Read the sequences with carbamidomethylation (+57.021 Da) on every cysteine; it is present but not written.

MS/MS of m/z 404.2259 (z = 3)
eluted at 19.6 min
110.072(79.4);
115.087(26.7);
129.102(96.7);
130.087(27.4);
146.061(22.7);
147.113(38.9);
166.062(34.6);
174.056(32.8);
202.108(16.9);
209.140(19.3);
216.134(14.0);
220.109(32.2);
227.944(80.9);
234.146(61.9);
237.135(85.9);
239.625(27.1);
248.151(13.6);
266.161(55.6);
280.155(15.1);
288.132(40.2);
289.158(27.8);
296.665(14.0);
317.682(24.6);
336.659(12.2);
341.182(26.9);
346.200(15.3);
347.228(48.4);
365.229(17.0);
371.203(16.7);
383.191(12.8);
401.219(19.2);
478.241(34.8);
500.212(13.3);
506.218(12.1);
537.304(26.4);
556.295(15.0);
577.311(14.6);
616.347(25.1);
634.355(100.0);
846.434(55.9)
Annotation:
y1 +K 147.113
y2 +S 234.146
y3 +L 347.228
y4 +W(kyn) 537.304
y5 +P 634.355
y5 2+ 317.682
y7 +PD 846.434
y9 2+ +HK 556.295
y9 3+ 371.203
b2 +VH 237.135
b3 +K 365.229
b5 +PD 577.311
b5 2+ 289.158
y1-H2O 129.102
y1-NH3 130.087
y2-H2O 216.134
y5-H2O 616.347
b5-H2O 2+ 280.155
a2 209.140
internal-HK 266.161
internal-PW(kyn) 288.132
internal-KPD 341.182
internal-PW(kyn)L 401.219
internal-HKPD 478.241
internal-PDPW(kyn) 500.212
immonium H 110.072
Peptide call: VHKPDPW(kyn)LSK
Reliability: good
Mods: oxidation to kynurenine on W7 | Calculated monoisotopic mass: 1209.6506 Da | Error: +4.3 ppm | Share of listed intensity explained: 74% | Bonds covered: 8 of 9 | Order taken from the database: P4-D5

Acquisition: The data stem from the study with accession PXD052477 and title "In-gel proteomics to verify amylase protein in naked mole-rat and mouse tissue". Organisms in this study: Mus musculus and Heterocephalus glaber. Proteins were digested with trypsin. Which instrument and fragmentation? Orbitrap Exploris 480 and HCD.